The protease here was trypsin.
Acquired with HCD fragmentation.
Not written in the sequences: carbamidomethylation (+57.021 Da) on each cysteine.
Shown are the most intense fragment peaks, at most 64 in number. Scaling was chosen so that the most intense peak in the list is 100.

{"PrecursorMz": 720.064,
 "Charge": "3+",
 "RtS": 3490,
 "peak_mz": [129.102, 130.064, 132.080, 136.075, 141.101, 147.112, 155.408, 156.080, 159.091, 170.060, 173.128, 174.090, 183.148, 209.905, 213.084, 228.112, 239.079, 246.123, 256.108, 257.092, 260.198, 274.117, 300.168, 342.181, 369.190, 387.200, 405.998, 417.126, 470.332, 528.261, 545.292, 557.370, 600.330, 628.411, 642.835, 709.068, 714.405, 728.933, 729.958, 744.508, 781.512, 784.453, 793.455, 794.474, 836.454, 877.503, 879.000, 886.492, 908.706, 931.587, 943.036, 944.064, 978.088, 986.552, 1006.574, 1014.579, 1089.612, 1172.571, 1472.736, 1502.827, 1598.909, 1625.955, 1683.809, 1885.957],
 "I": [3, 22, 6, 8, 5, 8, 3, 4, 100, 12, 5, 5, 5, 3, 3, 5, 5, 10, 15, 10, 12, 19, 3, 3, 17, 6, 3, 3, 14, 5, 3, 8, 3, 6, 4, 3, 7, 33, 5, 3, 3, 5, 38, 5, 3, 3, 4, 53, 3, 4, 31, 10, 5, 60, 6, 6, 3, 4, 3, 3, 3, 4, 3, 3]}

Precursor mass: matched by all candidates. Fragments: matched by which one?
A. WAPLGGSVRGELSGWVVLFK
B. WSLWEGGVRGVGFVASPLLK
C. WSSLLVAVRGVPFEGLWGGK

B, peptide WSLWEGGVRGVGFVASPLLK.

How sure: 99%
Marked peaks: y1-H2O at 129.10 | y1 at 147.11 | imm. W at 159.09 | a2 at 246.12 | b2-H2O at 256.11 | y2 at 260.20 | b2 at 274.12 | internal LW at 300.17 | b3-H2O at 369.19 | b3 at 387.20 | y4 at 470.33 | y5 at 557.37 | y6 at 628.41 | b12^2 at 642.84 | y15^2 at 728.93 | y16-H2O^2 at 784.45 | y16^2 at 793.46 | y17-H2O^2 at 877.50 | y17^2 at 886.49 | y18^2 at 943.04 | y19^2 at 986.55